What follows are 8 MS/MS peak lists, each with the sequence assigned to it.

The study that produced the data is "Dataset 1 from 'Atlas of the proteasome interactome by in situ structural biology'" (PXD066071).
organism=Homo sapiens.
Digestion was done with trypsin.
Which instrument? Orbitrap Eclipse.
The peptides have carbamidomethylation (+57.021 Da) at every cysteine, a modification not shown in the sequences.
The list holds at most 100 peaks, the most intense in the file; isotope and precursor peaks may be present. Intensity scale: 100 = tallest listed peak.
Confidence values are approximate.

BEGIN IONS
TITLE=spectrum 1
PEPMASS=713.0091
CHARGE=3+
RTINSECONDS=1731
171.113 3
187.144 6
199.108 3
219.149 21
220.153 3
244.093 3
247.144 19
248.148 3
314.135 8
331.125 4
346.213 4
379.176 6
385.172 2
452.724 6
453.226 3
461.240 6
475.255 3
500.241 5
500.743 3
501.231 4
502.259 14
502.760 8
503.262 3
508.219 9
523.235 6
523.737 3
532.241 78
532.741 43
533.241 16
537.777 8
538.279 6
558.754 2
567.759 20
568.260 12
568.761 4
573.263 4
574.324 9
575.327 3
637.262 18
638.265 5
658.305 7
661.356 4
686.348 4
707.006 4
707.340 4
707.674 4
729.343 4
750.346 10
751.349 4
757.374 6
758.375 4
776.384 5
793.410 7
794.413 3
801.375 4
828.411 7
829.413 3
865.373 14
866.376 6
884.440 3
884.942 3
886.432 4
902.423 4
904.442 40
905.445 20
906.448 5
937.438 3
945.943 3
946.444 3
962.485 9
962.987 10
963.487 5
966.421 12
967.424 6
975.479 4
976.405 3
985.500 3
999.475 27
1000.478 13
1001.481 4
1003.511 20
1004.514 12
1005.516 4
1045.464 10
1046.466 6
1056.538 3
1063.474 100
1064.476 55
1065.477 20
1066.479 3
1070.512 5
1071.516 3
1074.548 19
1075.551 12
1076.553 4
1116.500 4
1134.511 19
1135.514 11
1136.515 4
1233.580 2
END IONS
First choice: FVVDLSDQVAPTDIEEGM(ox)R [0.99]
Organism: Homo sapiens | Precursor neutral mass: 2136.005 Da
Fragment assignments:
* 379.18 = y3
* 508.22 = y4
* 637.26 = y5
* 750.35 = y6
* 865.37 = y7
* 966.42 = y8
* 1063.47 = y9
* 532.24 = y9^2
* 1134.51 = y10
* 567.76 = y10^2
* 1233.58 = y11
* 945.94 = y17^2
* 247.14 = b2
* 346.21 = b3
* 461.24 = b4
* 574.32 = b5
* 661.36 = b6
* 776.38 = b7
* 904.44 = b8
* 1003.51 = b9
* 1074.55 = b10
* 573.26 = y5-64
* 686.35 = y6-64
* 801.38 = y7-64
* 902.42 = y8-64
* 999.48 = y9-64
* 1045.46 = y9-18
* 500.24 = y9-64^2
* 523.24 = y9-18^2
* 1070.51 = y10-64
* 1116.50 = y10-18
* 558.75 = y10-18^2
* 886.43 = b8-18
* 985.50 = b9-18
* 1056.54 = b10-18
* 219.15 = a2
* 707.01 = prec-18^3
* 171.11 = int. VA
* 199.11 = int. PT
* 244.09 = int. DQ
* 314.14 = int. PTD
* 331.13 = int. SDQ
* 385.17 = int. APTD
* 220.15 = a2 iso1
* 248.15 = b2 iso1
* 500.74 = y9-64^2 iso1
* 523.74 = y9-18^2 iso1
* 532.74 = y9^2 iso1
* 533.24 = y9^2 iso2
* 568.26 = y10^2 iso1
* 568.76 = y10^2 iso2
* 575.33 = b5 iso1
* 638.27 = y5 iso1
* 707.34 = prec-18^3 iso1
* 707.67 = prec-18^3 iso2
* 751.35 = y6 iso1
* 866.38 = y7 iso1
* 905.45 = b8 iso1
* 906.45 = b8 iso2
* 946.44 = y17^2 iso1
* 967.42 = y8 iso1
* 1000.48 = y9-64 iso1
* 1001.48 = y9-64 iso2
* 1004.51 = b9 iso1
* 1005.52 = b9 iso2
* 1046.47 = y9-18 iso1
* 1064.48 = y9 iso1
* 1065.48 = y9 iso2
* 1066.48 = y9 iso3
* 1071.52 = y10-64 iso1
* 1075.55 = b10 iso1
* 1076.55 = b10 iso2
* 1135.51 = y10 iso1
* 1136.52 = y10 iso2

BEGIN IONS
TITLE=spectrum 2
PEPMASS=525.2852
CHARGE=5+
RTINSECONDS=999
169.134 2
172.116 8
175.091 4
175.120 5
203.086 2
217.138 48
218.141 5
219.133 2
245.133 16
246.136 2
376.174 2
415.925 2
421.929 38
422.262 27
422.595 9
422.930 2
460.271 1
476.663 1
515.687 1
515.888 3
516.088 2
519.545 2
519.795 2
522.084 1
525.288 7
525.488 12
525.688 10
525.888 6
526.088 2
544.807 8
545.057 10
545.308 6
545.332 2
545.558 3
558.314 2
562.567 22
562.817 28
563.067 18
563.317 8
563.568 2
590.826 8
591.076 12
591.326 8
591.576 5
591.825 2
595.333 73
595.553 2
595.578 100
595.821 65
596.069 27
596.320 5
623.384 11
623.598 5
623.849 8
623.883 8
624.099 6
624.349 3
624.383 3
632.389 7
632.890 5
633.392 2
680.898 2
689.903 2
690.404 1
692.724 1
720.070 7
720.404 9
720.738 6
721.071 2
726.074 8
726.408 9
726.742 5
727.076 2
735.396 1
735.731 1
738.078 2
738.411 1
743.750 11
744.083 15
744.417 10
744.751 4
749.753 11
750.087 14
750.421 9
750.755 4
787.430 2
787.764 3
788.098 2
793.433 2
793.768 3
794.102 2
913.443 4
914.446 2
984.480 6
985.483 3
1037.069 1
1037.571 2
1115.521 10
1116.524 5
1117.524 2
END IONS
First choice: MIMATNRPDTLDPALLRPGRLDR [0.90]
Organism: Homo sapiens | Precursor neutral mass: 2621.390 Da
Fragment assignments:
* 175.12 = y1
* 632.39 = y11^2
* 421.93 = y11^3
* 689.90 = y12^2
* 460.27 = y12^3
* 726.07 = y19^3
* 749.75 = y20^3
* 793.43 = y21^3
* 245.13 = b2
* 376.17 = b3
* 623.38 = y11-18^2
* 680.90 = y12-18^2
* 217.14 = a2
* 525.29 = prec^5
* 218.14 = a2 iso1
* 246.14 = b2 iso1
* 422.26 = y11^3 iso1
* 422.60 = y11^3 iso2
* 422.93 = y11^3 iso3
* 525.49 = prec^5 iso1
* 525.69 = prec^5 iso2
* 525.89 = prec^5 iso3
* 623.88 = y11-18^2 iso1
* 624.38 = y11-18^2 iso2
* 632.89 = y11^2 iso1
* 633.39 = y11^2 iso2
* 690.40 = y12^2 iso1
* 726.41 = y19^3 iso1
* 726.74 = y19^3 iso2
* 727.08 = y19^3 iso3
* 750.09 = y20^3 iso1
* 750.42 = y20^3 iso2
* 750.76 = y20^3 iso3
* 793.77 = y21^3 iso1
* 794.10 = y21^3 iso2

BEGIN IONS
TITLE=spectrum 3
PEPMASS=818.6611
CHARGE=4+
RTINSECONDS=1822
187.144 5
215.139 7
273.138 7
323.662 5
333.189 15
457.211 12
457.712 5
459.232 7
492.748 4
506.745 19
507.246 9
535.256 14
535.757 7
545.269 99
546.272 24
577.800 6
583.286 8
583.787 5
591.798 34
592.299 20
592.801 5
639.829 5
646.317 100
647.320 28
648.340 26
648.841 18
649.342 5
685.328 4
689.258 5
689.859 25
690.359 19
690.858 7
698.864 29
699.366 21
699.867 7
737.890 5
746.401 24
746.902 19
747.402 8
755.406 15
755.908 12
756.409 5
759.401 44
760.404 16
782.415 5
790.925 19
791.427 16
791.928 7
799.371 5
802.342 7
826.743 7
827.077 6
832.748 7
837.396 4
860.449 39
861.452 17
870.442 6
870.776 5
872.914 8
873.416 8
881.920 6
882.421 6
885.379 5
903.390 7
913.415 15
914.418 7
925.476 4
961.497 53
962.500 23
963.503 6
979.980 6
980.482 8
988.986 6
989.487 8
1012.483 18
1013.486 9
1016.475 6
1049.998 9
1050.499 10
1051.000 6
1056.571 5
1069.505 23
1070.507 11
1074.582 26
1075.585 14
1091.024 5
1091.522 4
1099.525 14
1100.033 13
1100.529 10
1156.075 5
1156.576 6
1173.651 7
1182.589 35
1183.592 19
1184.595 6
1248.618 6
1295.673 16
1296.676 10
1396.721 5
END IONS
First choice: TRSNPENNVGLITLANDCEVLTTLTPDTGR [0.99]
Organism: Homo sapiens | Precursor neutral mass: 3270.615 Da
Fragment assignments:
* 333.19 = y3
* 545.27 = y5
* 273.14 = y5^2
* 646.32 = y6
* 323.66 = y6^2
* 759.40 = y7
* 860.45 = y8
* 961.50 = y9
* 1074.58 = y10
* 1173.65 = y11
* 881.92 = y16^2
* 988.99 = y18^2
* 459.23 = b4
* 685.33 = b6
* 799.37 = b7
* 913.42 = b8
* 457.21 = b8^2
* 1012.48 = b9
* 506.75 = b9^2
* 1069.51 = b10
* 535.26 = b10^2
* 1182.59 = b11
* 591.80 = b11^2
* 1295.67 = b12
* 648.34 = b12^2
* 1396.72 = b13
* 698.86 = b13^2
* 755.41 = b14^2
* 790.93 = b15^2
* 1050.00 = b19^2
* 1099.53 = b20^2
* 1156.08 = b21^2
* 1056.57 = y10-18
* 837.40 = y15-18^2
* 872.91 = y16-18^2
* 979.98 = y18-18^2
* 583.29 = b11-17^2
* 639.83 = b12-17^2
* 689.86 = b13-18^2
* 746.40 = b14-18^2
* 782.42 = b15-17^2
* 1091.02 = b20-17^2
* 187.14 = int. IT-28
* 215.14 = int. IT
* 457.71 = b8^2 iso1
* 507.25 = b9^2 iso1
* 535.76 = b10^2 iso1
* 546.27 = y5 iso1
* 583.79 = b11-17^2 iso1
* 592.30 = b11^2 iso1
* 592.80 = b11^2 iso2
* 647.32 = y6 iso1
* 648.84 = b12^2 iso1
* 649.34 = b12^2 iso2
* 690.36 = b13-18^2 iso1
* 690.86 = b13-18^2 iso2
* 699.37 = b13^2 iso1
* 699.87 = b13^2 iso2
* 746.90 = b14-18^2 iso1
* 747.40 = b14-18^2 iso2
* 755.91 = b14^2 iso1
* 756.41 = b14^2 iso2
* 760.40 = y7 iso1
* 791.43 = b15^2 iso1
* 791.93 = b15^2 iso2
* 861.45 = y8 iso1
* 873.42 = y16-18^2 iso1
* 882.42 = y16^2 iso1
* 914.42 = b8 iso1
* 962.50 = y9 iso1
* 963.50 = y9 iso2
* 980.48 = y18-18^2 iso1
* 989.49 = y18^2 iso1
* 1013.49 = b9 iso1
* 1050.50 = b19^2 iso1
* 1051.00 = b19^2 iso2
* 1070.51 = b10 iso1
* 1075.59 = y10 iso1
* 1091.52 = b20-17^2 iso1
* 1100.03 = b20^2 iso1
* 1100.53 = b20^2 iso2
* 1156.58 = b21^2 iso1
* 1183.59 = b11 iso1
* 1184.60 = b11 iso2
* 1296.68 = b12 iso1

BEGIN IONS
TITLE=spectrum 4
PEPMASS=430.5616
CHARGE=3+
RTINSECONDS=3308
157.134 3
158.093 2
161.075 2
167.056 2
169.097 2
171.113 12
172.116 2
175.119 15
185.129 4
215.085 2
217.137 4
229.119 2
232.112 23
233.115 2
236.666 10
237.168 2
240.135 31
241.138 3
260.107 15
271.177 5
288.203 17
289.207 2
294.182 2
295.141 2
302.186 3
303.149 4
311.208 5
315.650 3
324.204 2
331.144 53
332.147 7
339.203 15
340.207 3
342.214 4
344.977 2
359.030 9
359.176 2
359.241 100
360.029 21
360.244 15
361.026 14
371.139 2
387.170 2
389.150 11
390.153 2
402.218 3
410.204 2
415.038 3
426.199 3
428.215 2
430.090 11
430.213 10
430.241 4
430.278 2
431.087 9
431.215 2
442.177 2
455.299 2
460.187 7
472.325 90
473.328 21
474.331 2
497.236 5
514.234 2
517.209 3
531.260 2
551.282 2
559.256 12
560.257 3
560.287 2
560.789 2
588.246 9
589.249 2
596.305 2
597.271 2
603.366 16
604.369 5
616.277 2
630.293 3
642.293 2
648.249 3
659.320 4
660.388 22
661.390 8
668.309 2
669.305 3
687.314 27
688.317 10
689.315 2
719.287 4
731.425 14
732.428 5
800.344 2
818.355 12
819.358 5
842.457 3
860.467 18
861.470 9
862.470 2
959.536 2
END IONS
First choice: AVCVEAGMIALR [0.99]
Organism: Homo sapiens | Precursor neutral mass: 1288.663 Da
Fragment assignments:
* 175.12 = y1
* 288.20 = y2
* 359.24 = y3
* 472.33 = y4
* 236.67 = y4^2
* 603.37 = y5
* 302.19 = y5^2
* 660.39 = y6
* 731.43 = y7
* 860.47 = y8
* 959.54 = y9
* 560.29 = y10^2
* 171.11 = b2
* 331.14 = b3
* 559.26 = b5
* 630.29 = b6
* 687.31 = b7
* 818.36 = b8
* 158.09 = y1-17
* 271.18 = y2-17
* 342.21 = y3-17
* 455.30 = y4-17
* 842.46 = y8-18
* 551.28 = y10-18^2
* 669.31 = b7-18
* 800.34 = b8-18
* 303.15 = a3
* 531.26 = a5
* 659.32 = a7
* 157.13 = int. IA-28
* 185.13 = int. IA
* 229.12 = int. VE
* 232.11 = int. VC-28
* 260.11 = int. VC
* 359.18 = int. VCV
* 371.14 = int. CVE-18
* 389.15 = int. CVE
* 460.19 = int. CVEA
* 172.12 = b2 iso1
* 233.12 = int. VC-28 iso1
* 237.17 = y4^2 iso1
* 289.21 = y2 iso1
* 332.15 = b3 iso1
* 360.24 = y3 iso1
* 390.15 = int. CVE iso1
* 473.33 = y4 iso1
* 474.33 = y4 iso2
* 560.26 = b5 iso1
* 560.79 = y10^2 iso1
* 604.37 = y5 iso1
* 661.39 = y6 iso1
* 688.32 = b7 iso1
* 689.32 = b7 iso2
* 732.43 = y7 iso1
* 819.36 = b8 iso1
* 861.47 = y8 iso1
* 862.47 = y8 iso2

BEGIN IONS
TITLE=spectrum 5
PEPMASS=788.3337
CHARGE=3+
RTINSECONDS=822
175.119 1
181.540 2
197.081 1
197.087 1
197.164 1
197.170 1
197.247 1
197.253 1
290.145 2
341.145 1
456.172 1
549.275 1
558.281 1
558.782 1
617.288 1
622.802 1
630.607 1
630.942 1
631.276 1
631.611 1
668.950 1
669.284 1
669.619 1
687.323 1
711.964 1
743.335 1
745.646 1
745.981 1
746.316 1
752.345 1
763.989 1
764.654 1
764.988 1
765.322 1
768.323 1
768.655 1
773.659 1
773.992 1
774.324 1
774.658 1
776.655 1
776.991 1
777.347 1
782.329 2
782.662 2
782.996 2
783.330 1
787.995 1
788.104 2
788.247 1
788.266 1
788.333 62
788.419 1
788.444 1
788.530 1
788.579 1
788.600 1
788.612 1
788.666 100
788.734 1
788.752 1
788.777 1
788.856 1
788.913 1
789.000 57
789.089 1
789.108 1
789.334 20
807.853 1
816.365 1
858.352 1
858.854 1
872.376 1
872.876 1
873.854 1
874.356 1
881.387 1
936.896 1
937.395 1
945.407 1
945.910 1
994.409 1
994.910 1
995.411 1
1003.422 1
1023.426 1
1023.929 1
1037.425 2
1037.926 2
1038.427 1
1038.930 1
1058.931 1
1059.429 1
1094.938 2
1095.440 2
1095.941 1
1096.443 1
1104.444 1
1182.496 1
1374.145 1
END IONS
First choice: AGTEDEEEEEEGRRETPEDR [0.99]
Organism: Homo sapiens | Precursor neutral mass: 2361.979 Da
Fragment assignments:
* 175.12 = y1
* 290.15 = y2
* 617.29 = y5
* 558.28 = y9^2
* 622.80 = y10^2
* 687.32 = y11^2
* 816.37 = y13^2
* 945.41 = y15^2
* 711.96 = y17^3
* 745.65 = y18^3
* 764.65 = y19^3
* 873.85 = b15^2
* 1037.43 = b18^2
* 1094.94 = b19^2
* 549.28 = y9-18^2
* 743.34 = y12-17^2
* 807.85 = y13-17^2
* 872.38 = y14-17^2
* 936.90 = y15-17^2
* 994.41 = y16-17^2
* 1058.93 = y17-17^2
* 341.15 = b4-18
* 456.17 = b5-18
* 782.33 = prec-18^3
* 788.33 = prec^3
* 558.78 = y9^2 iso1
* 745.98 = y18^3 iso1
* 746.32 = y18^3 iso2
* 764.99 = y19^3 iso1
* 765.32 = y19^3 iso2
* 782.66 = prec-18^3 iso1
* 783.00 = prec-18^3 iso2
* 783.33 = prec-18^3 iso3
* 872.88 = y14-17^2 iso1
* 874.36 = b15^2 iso1
* 937.40 = y15-17^2 iso1
* 945.91 = y15^2 iso1
* 994.91 = y16-17^2 iso1
* 995.41 = y16-17^2 iso2
* 1037.93 = b18^2 iso1
* 1038.43 = b18^2 iso2
* 1038.93 = b18^2 iso3
* 1059.43 = y17-17^2 iso1
* 1095.44 = b19^2 iso1
* 1095.94 = b19^2 iso2
* 1096.44 = b19^2 iso3

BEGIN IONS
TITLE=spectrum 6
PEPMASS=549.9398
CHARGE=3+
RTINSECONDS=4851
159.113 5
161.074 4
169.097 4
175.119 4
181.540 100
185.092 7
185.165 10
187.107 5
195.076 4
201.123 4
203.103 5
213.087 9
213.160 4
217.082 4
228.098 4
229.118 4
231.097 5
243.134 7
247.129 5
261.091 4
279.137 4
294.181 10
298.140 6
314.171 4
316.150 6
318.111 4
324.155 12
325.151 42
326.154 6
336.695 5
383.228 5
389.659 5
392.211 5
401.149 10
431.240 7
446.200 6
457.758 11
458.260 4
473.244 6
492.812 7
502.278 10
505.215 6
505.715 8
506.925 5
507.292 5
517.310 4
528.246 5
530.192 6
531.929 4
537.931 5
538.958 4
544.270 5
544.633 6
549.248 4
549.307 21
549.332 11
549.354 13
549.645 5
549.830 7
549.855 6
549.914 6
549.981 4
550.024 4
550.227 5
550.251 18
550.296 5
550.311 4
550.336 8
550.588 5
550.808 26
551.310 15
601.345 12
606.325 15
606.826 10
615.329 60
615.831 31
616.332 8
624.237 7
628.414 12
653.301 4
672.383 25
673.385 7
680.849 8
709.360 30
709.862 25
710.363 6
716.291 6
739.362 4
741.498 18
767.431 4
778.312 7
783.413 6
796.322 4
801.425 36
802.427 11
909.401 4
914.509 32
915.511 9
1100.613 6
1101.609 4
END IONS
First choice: ETGMESVIEAVAHFK [0.99]
Organism: Homo sapiens | Precursor neutral mass: 1646.798 Da
Fragment assignments:
* 294.18 = y2
* 431.24 = y3
* 502.28 = y4
* 601.35 = y5
* 672.38 = y6
* 336.70 = y6^2
* 801.43 = y7
* 914.51 = y8
* 457.76 = y8^2
* 507.29 = y9^2
* 1100.61 = y10
* 615.33 = y11^2
* 680.85 = y12^2
* 709.36 = y13^2
* 473.24 = y13^3
* 506.93 = y14^3
* 231.10 = b2
* 783.41 = y7-18
* 392.21 = y7-18^2
* 606.33 = y11-18^2
* 213.09 = b2-18
* 401.15 = b4-18
* 530.19 = b5-18
* 716.29 = b7-18
* 203.10 = a2
* 159.11 = int. SV-28
* 169.10 = int. SV-18
* 185.17 = int. VI-28
* 187.11 = int. SV
* 213.16 = int. VI
* 217.08 = int. ES
* 243.13 = int. IE
* 261.09 = int. ME
* 298.14 = int. ESV-18
* 314.17 = int. IEA
* 316.15 = int. ESV
* 318.11 = int. GME
* 458.26 = y8^2 iso1
* 606.83 = y11-18^2 iso1
* 615.83 = y11^2 iso1
* 616.33 = y11^2 iso2
* 673.39 = y6 iso1
* 709.86 = y13^2 iso1
* 710.36 = y13^2 iso2
* 802.43 = y7 iso1
* 915.51 = y8 iso1
* 1101.61 = y10 iso1
Probable co-eluting peptide: HDADGQATLLNLLLR (3+), giving y1 175.12, b6 624.24, y5 628.41, y6 741.50, b8 796.32, b9 909.40

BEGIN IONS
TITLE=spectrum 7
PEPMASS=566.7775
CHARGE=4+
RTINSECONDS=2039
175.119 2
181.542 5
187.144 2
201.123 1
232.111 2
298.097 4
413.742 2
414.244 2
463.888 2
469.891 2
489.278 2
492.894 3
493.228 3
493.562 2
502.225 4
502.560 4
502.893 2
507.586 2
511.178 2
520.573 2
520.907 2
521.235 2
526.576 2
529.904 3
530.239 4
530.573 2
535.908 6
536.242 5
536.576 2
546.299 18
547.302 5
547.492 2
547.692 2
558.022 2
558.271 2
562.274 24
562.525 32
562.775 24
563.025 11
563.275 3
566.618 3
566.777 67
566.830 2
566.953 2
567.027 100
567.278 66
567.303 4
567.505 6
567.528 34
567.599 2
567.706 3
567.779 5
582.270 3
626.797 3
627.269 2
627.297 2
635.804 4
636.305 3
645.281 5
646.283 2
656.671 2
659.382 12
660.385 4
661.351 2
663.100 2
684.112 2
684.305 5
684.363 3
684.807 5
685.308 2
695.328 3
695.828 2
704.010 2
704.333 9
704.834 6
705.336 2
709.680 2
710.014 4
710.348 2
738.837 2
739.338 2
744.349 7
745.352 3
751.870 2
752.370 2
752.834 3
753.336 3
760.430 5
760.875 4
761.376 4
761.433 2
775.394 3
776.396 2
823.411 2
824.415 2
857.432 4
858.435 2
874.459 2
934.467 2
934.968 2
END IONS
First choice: HCVTFVLHEEDHTLGNSLR [0.99]
Organism: Homo sapiens | Precursor neutral mass: 2263.081 Da
Fragment assignments:
* 175.12 = y1
* 489.28 = y4
* 546.30 = y5
* 659.38 = y6
* 760.43 = y7
* 635.80 = y11^2
* 704.33 = y12^2
* 469.89 = y12^3
* 760.88 = y13^2
* 507.59 = y13^3
* 934.47 = y16^2
* 709.68 = y18^3
* 298.10 = b2
* 645.28 = b5
* 744.35 = b6
* 857.43 = b7
* 562.27 = b9^2
* 626.80 = b10^2
* 684.31 = b11^2
* 752.83 = b12^2
* 502.23 = b12^3
* 535.91 = b13^3
* 695.33 = y12-18^2
* 751.87 = y13-18^2
* 627.27 = b5-18
* 562.53 = prec-17^4
* 566.78 = prec^4
* 201.12 = int. VT
* 511.18 = int. HEED
* 502.56 = b12^3 iso1
* 502.89 = b12^3 iso2
* 536.24 = b13^3 iso1
* 536.58 = b13^3 iso2
* 547.30 = y5 iso1
* 562.78 = prec-17^4 iso1
* 563.03 = prec-17^4 iso2
* 563.28 = prec-17^4 iso3
* 567.03 = prec^4 iso1
* 567.28 = prec^4 iso2
* 567.53 = prec^4 iso3
* 627.30 = b10^2 iso1
* 636.31 = y11^2 iso1
* 646.28 = b5 iso1
* 660.39 = y6 iso1
* 684.81 = b11^2 iso1
* 685.31 = b11^2 iso2
* 695.83 = y12-18^2 iso1
* 704.83 = y12^2 iso1
* 705.34 = y12^2 iso2
* 710.01 = y18^3 iso1
* 710.35 = y18^3 iso2
* 745.35 = b6 iso1
* 752.37 = y13-18^2 iso1
* 753.34 = b12^2 iso1
* 761.38 = y13^2 iso1
* 761.43 = y7 iso1
* 858.44 = b7 iso1
* 934.97 = y16^2 iso1
Probable co-eluting peptide: AHLMEIQVNGGTVAEK (3+), giving b5 582.27, y7 661.35, y8 775.39, b7 823.41, y9 874.46

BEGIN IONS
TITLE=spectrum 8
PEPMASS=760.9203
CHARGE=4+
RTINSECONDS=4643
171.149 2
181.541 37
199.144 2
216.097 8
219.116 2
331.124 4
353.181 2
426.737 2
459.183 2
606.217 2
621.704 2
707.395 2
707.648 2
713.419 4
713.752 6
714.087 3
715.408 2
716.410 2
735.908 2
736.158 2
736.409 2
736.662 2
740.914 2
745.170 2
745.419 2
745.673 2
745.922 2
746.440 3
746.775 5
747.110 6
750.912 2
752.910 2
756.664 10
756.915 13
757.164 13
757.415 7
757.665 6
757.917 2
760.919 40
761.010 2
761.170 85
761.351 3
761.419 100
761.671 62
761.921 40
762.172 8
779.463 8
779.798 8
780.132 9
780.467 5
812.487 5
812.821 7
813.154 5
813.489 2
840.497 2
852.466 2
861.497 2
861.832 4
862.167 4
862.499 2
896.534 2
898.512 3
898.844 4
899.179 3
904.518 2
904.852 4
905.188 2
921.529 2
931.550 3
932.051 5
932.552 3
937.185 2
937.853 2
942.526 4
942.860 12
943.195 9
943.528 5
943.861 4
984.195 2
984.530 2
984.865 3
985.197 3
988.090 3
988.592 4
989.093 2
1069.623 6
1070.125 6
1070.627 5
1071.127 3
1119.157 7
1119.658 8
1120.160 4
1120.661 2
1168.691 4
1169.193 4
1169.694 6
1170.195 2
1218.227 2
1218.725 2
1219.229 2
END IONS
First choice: TNDQM(ox)VVVYLASLIRSVVALHNLINNK [0.99]
Organism: Homo sapiens | Precursor neutral mass: 3039.652 Da
Fragment assignments:
* 715.41 = y6
* 852.47 = y7
* 426.74 = y7^2
* 931.55 = y17^2
* 988.09 = y18^2
* 1069.62 = y19^2
* 713.42 = y19^3
* 1119.16 = y20^2
* 746.44 = y20^3
* 1168.69 = y21^2
* 779.46 = y21^3
* 1218.23 = y22^2
* 812.49 = y22^3
* 861.50 = y23^3
* 942.53 = y25^3
* 216.10 = b2
* 331.12 = b3
* 459.18 = b4
* 606.22 = b5
* 756.66 = prec-17^4
* 760.92 = prec^4
* 713.75 = y19^3 iso1
* 714.09 = y19^3 iso2
* 716.41 = y6 iso1
* 746.78 = y20^3 iso1
* 747.11 = y20^3 iso2
* 756.92 = prec-17^4 iso1
* 757.16 = prec-17^4 iso2
* 757.42 = prec-17^4 iso3
* 761.17 = prec^4 iso1
* 761.42 = prec^4 iso2
* 761.67 = prec^4 iso3
* 779.80 = y21^3 iso1
* 780.13 = y21^3 iso2
* 780.47 = y21^3 iso3
* 812.82 = y22^3 iso1
* 813.15 = y22^3 iso2
* 813.49 = y22^3 iso3
* 861.83 = y23^3 iso1
* 862.17 = y23^3 iso2
* 862.50 = y23^3 iso3
* 932.05 = y17^2 iso1
* 932.55 = y17^2 iso2
* 942.86 = y25^3 iso1
* 943.20 = y25^3 iso2
* 943.53 = y25^3 iso3
* 988.59 = y18^2 iso1
* 989.09 = y18^2 iso2
* 1070.13 = y19^2 iso1
* 1070.63 = y19^2 iso2
* 1071.13 = y19^2 iso3
* 1119.66 = y20^2 iso1
* 1120.16 = y20^2 iso2
* 1120.66 = y20^2 iso3
* 1169.19 = y21^2 iso1
* 1169.69 = y21^2 iso2
* 1170.20 = y21^2 iso3
* 1218.73 = y22^2 iso1
* 1219.23 = y22^2 iso2